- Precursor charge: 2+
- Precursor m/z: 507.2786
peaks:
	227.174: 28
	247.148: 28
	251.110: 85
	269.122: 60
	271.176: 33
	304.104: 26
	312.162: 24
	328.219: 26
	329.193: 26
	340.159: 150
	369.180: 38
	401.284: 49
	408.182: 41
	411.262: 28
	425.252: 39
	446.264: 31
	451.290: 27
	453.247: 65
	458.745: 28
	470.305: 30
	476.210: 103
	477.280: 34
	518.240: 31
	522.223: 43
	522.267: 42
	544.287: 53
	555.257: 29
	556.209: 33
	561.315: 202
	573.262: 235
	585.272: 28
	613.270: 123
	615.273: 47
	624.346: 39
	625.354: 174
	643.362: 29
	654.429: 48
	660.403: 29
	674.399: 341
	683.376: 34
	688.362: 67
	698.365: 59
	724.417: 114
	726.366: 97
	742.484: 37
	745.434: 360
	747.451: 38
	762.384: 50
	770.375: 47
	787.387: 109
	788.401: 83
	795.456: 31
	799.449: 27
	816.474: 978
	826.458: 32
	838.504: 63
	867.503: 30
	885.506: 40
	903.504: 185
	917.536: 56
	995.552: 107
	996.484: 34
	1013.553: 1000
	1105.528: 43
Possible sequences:
1. QS[-18.0106]AALC[+57.0215]LLR (prob. 65%)
Precursor neutral mass: 1012.543 Da
Labelled peaks:
401.284  y3
561.315  y4
674.399  y5
745.434  y6
816.474  y7
885.506  y8
269.122  b3
340.159  b4
453.247  b5
613.270  b6
726.366  b7
271.176  y2-NH3
544.287  y4-NH3
329.193  y5-NH3^2
799.449  y7-NH3
867.503  y8-H2O
251.110  b3-H2O
425.252  a5
698.365  a7
1013.553  p
227.174  LL internal

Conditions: Taxon: Mus musculus. Recorded for this sample: material: sperm from caudal epididymis; time: 8 weeks old; multiplexed genotypes: Tmem232 knockout and wild type. Enzyme used for proteolysis: trypsin. The experiment used timsTOF Pro as its mass spectrometer. Note that fragments of known charge are reported as if singly charged.